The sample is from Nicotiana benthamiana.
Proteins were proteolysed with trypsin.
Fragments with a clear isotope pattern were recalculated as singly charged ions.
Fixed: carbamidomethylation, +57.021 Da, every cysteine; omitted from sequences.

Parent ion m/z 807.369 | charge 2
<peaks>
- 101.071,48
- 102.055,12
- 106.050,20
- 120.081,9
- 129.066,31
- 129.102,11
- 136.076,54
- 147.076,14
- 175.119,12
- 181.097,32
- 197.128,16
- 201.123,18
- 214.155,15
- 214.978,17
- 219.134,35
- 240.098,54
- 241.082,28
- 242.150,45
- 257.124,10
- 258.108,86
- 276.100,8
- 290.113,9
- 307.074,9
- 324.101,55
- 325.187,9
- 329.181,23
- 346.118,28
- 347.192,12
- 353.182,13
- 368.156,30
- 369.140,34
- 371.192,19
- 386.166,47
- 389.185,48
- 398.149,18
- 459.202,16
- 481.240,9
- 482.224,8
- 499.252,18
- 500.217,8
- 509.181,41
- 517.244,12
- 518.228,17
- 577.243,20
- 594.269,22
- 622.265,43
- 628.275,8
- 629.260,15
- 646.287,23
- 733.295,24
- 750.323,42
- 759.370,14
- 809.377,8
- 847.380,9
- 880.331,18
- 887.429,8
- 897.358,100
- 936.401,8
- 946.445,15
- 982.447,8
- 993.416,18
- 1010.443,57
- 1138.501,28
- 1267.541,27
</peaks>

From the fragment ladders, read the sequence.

For the precursor at m/z 807.369 in charge state 2+, the neutral mass is 1612.723 Da.

y series | from C-terminus | start H2O + H+ (19.018):
y1 106.050: +87.032 = S
y2 219.134: +113.084 = L/I
y3 347.192: +128.058 = Q
The last y ion falls 1266.54 short of MH+, which corresponds to a stretch that the mass alone does not identify

b ladder as read from the N-terminus, with a proton (1.007) as the base:
b2 324.101: +323.094 = a gap (could be C(+57.02) + Y, in either order)
b4 509.181: +185.080 = a gap (could be A + N, or G + Q, in either order)
b5 622.265: +113.084 = L/I
b6 750.323: +128.058 = Q
b7 897.358: +147.035 = M(+15.99)
b8 1010.443: +113.085 = L/I
b9 1138.501: +128.058 = Q
b10 1267.541: +129.040 = E
How far from the last b ion to MH+ minus water? 328.18 = a stretch that the mass alone does not identify

From these steps alone: <323.094><185.080>LQM[+15.9949]LQEQLS. L stands for leucine or isoleucine, which have the same mass.

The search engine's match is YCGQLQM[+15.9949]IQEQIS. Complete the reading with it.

YC[+57.0215] weighs 323.094, for the gap of 323.094.
GQ weighs 185.080, for the gap of 185.080.
The peptide's calculated mass is 1612.723 Da.

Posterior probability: 0.99
Peak identities: immonium Q at 101.071, immonium E at 102.055, y1 at 106.050, immonium Y at 136.076, y2-H2O at 201.123, int. QL-CO at 214.155, y2 at 219.134, int. QE-H2O at 240.098, int. QL at 242.150, int. QE at 258.108, int. QM[+15.9949] at 276.100, b2 at 324.101, y3-H2O at 329.181, int. CGQ at 346.118, y3 at 347.192, int. IQE-H2O at 353.182, int. QEQ-H2O at 368.156, int. IQE at 371.192, int. QEQ at 386.166, int. LQM[+15.9949] at 389.185, int. CGQL at 459.202, int. IQEQ at 499.252, b4 at 509.181, int. QLQM[+15.9949] at 517.244, int. M[+15.9949]IQE at 518.228, a5 at 594.269, b5 at 622.265, b6-NH3 at 733.295, b6 at 750.323, y7-NH3 at 847.380, b7-NH3 at 880.331, b7 at 897.358, b8-CH4SO at 946.445, a8 at 982.447, b8-NH3 at 993.416, b8 at 1010.443, b9 at 1138.501, b10 at 1267.541